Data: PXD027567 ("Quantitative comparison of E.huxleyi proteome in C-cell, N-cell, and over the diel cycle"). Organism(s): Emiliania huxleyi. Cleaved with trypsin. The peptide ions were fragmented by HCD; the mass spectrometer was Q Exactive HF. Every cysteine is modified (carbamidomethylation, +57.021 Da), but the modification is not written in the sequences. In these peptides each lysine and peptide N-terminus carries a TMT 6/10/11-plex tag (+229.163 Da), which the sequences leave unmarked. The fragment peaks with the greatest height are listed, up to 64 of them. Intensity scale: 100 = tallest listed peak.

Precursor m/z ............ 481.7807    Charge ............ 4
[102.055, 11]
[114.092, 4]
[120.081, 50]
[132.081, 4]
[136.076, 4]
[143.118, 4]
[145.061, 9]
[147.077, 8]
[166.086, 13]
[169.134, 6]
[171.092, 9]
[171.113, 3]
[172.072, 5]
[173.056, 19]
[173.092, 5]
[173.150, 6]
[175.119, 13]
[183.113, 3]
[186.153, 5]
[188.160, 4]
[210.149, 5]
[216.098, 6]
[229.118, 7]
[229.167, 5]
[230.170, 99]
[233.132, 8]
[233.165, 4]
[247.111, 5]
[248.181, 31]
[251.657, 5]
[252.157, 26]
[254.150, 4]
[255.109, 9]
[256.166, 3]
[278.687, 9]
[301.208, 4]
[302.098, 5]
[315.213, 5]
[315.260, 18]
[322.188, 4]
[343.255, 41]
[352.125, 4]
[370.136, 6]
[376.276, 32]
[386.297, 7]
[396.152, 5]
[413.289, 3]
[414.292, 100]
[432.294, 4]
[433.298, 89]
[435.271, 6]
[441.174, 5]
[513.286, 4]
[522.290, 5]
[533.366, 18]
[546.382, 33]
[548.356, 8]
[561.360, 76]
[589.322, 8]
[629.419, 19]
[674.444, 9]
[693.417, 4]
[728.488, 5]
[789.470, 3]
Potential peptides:
#1 IAFLDGNTAVM[Oxidation]LGK (99%)
Modified residues: oxidation on M11; Elemental formula: C81[13C]8H148N18[15N]2O24S; Monoisotopic mass: 1923.0905 Da; Mass error: +1.6 ppm; Bonds covered: 9 of 13; Observed mass: 1923.094 Da
Annotation: {"414.292": "b2", "230.170": "tag ion", "433.298": "y2", "561.360": "b3", "120.081": "immonium F", "343.255": "b1", "546.382": "y3", "376.276": "y1", "629.419": "y4-CH4SO", "173.056": "internal DG", "533.366": "a3", "315.260": "a1", "674.444": "b4", "145.061": "internal DG-CO", "229.118": "internal LD", "386.297": "a2", "216.098": "internal NT", "728.488": "y5-CH4SO", "247.111": "internal VM[Oxidation]", "172.072": "internal GN", "173.092": "internal TA", "143.118": "internal AV-CO", "693.417": "y4", "789.470": "b5", "171.113": "internal AV"}